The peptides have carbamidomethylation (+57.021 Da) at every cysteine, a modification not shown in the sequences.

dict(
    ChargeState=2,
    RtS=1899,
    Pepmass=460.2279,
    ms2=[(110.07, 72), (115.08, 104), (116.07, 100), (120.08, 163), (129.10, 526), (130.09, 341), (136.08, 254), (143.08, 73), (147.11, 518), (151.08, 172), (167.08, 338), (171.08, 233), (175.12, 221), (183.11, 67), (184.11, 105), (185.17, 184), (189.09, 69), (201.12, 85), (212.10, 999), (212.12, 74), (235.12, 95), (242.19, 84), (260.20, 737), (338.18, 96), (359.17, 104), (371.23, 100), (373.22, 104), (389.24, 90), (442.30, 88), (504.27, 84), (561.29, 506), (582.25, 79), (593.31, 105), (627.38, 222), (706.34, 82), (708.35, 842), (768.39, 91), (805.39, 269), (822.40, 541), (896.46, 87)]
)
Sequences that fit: {"PNFGDELK": 0.99}
Calculated monoisotopic mass: 918.4447 Da
Error: -3.7 ppm
Matched intensity: 62%
Backbone bonds with an ion: 6 of 7
Taxon: Homo sapiens
Precursor neutral mass: 918.441 Da
Order not shown by the fragments: G4-D5
Peak annotations:
212.10 b2
708.35 y6
260.20 y2
822.40 y7
129.10 y1-H2O
147.11 y1
561.29 y5
130.09 y1-NH3
120.08 imm. F
184.11 a2
359.17 b3
371.23 y3-H2O
389.24 y3
242.19 y2-H2O

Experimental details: Sample: Homo sapiens. Fragmentation type: HCD.